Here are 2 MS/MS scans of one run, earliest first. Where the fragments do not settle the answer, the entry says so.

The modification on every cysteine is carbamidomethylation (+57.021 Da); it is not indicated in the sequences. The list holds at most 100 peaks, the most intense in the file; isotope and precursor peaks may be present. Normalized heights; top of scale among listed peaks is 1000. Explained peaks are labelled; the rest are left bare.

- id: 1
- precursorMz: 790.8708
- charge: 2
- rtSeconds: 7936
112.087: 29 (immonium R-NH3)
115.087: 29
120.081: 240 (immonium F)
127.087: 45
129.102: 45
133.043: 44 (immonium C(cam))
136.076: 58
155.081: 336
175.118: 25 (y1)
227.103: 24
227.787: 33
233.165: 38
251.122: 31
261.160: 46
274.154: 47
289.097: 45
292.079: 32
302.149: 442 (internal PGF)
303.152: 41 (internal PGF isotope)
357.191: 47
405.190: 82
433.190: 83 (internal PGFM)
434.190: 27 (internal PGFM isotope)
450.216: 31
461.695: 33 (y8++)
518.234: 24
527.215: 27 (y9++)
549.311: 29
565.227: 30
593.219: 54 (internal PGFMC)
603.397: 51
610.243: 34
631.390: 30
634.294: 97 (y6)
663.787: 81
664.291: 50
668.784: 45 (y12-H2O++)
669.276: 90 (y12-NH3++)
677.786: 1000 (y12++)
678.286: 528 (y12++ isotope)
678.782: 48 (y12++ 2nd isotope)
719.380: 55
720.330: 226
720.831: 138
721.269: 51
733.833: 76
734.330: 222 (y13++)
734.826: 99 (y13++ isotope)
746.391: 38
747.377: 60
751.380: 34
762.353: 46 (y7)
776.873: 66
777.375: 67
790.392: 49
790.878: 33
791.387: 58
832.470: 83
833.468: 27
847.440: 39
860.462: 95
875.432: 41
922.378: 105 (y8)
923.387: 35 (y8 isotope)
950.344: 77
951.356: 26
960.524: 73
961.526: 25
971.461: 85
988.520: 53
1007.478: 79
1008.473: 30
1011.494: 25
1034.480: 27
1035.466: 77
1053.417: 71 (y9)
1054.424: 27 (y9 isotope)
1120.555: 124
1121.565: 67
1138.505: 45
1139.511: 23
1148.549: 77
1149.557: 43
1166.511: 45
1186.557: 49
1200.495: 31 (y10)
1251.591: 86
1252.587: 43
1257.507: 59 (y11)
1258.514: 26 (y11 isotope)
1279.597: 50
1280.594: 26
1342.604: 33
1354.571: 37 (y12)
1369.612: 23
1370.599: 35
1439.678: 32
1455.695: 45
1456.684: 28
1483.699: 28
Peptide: IIPGFMCQGGDFT[Dehydrated]R
Estimated confidence: tentative
Also possible: IIPGFMCQGGD[Dehydrated]FTR (speculative)
The site of the modification is ambiguous.
Protein: Peptidyl-prolyl cis-trans isomerase A (Ppia, P17742)

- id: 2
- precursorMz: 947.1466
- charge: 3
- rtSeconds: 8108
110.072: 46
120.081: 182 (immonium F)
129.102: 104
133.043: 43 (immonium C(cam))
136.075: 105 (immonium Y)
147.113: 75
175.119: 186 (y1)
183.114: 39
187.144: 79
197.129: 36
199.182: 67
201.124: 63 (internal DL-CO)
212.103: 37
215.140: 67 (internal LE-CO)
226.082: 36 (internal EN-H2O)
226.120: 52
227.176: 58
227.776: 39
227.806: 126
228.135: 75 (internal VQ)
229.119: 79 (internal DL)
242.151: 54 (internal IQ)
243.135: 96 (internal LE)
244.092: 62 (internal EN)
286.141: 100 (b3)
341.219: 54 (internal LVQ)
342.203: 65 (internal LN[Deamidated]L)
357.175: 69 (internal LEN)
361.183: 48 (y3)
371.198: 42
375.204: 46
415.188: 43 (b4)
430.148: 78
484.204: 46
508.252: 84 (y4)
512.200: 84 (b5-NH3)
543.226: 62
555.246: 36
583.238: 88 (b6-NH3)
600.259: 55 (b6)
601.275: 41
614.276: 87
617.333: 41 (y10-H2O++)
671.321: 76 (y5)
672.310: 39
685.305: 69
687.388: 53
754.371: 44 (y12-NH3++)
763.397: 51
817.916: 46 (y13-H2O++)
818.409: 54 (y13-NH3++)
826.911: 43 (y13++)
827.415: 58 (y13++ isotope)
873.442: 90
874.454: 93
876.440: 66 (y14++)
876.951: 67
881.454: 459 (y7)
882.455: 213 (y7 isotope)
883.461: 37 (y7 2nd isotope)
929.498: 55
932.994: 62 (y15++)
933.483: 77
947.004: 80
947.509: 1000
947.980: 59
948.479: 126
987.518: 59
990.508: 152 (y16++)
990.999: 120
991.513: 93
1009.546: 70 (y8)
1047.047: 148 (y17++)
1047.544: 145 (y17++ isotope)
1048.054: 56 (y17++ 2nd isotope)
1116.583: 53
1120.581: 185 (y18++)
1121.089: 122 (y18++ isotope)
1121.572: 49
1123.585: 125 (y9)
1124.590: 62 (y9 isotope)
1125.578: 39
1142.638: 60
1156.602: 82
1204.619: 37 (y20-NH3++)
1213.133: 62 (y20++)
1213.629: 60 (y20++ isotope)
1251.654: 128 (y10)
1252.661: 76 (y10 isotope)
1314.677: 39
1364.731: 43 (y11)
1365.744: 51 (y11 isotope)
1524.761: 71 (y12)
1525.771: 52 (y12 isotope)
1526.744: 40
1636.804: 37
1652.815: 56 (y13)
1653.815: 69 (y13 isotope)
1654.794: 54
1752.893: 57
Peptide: GDLENAFLN[Deamidated]LVQCIQNKPLYFADR
Estimated confidence: tentative
Also possible: GDLENAFLNLVQ[Deamidated]CIQNKPLYFADR (speculative)
The site of the modification is ambiguous.
Protein: Annexin A2 (Anxa2, P07356)

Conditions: This one is from Mus musculus. Protein digestion was performed with trypsin. MS instrument: Orbitrap Exploris 480 | fragmentation: HCD.